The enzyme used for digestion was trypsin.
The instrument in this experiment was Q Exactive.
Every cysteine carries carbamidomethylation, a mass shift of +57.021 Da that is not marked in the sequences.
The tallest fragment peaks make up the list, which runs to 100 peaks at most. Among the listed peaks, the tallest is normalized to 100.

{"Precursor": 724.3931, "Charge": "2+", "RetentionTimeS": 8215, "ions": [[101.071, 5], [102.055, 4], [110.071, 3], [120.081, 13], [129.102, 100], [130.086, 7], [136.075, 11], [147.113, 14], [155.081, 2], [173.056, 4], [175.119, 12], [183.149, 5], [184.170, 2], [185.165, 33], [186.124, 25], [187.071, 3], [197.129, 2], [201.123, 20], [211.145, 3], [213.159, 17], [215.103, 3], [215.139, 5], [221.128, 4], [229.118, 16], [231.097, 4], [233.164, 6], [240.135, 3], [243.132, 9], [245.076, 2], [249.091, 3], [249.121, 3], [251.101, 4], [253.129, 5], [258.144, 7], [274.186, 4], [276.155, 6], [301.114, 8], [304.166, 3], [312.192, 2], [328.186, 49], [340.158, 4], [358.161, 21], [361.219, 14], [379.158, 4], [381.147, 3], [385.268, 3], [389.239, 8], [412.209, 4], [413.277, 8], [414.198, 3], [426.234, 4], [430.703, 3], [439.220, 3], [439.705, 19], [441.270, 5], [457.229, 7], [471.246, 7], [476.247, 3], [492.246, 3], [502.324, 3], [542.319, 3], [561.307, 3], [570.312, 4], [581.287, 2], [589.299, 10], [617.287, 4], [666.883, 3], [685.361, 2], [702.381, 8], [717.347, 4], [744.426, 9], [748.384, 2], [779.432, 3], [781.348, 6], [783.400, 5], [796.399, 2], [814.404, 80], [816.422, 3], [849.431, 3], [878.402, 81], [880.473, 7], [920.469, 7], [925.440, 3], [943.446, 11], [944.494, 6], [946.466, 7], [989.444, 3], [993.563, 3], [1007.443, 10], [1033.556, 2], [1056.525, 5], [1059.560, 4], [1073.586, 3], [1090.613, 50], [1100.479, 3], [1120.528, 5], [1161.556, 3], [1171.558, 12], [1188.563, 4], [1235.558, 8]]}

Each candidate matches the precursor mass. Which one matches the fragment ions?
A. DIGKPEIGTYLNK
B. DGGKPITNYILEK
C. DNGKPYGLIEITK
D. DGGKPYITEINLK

B
Matching b and y ions: 3 for A, 13 for B, 2 for C and 5 for D.

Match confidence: 99%
Fragment assignments:
102.06	E immonium
129.10	y1-H2O
130.09	y1-NH3
136.08	Y immonium
147.11	y1
173.06	b2
258.14	y2-H2O
276.16	y2
340.16	b4-H2O
389.24	y3
502.32	y4
666.88	y12++
779.43	y6
783.40	b8
880.47	y7
946.47	b9
993.56	y8
1059.56	b10
1073.59	y9-NH3
1090.61	y9